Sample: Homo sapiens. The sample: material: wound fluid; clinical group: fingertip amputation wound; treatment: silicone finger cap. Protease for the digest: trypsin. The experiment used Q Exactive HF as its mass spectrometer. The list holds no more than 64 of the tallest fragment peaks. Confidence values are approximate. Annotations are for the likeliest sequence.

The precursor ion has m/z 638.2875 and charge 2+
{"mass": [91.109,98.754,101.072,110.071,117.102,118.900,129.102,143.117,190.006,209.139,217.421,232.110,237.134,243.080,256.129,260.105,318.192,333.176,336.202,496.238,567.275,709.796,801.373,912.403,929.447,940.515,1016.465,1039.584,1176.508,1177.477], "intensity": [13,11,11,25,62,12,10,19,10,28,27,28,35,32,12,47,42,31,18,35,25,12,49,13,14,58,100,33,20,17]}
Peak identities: y3 = 333.176, y4 = 496.238, y5 = 567.275, y7 = 801.373, y9 = 1016.465, b2 = 260.105, y1-H2O = 129.102, y8-NH3 = 912.403, a2 = 232.110, imm. Q = 101.072
Hits:
* VC[Carbamidomethyl]SQYAAYGEK: very strong
Elemental formula: C55H82N14O19S
Mass error: +0.2 ppm
Bond coverage: 5 of 10
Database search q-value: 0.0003
Protein: Vitamin D-binding protein (GC, P02774)
Location: 219-229
Neutral mass: 1274.560 Da
Order not shown by the fragments: V1-C2, S3-Q4, Y5-A6, G9-K11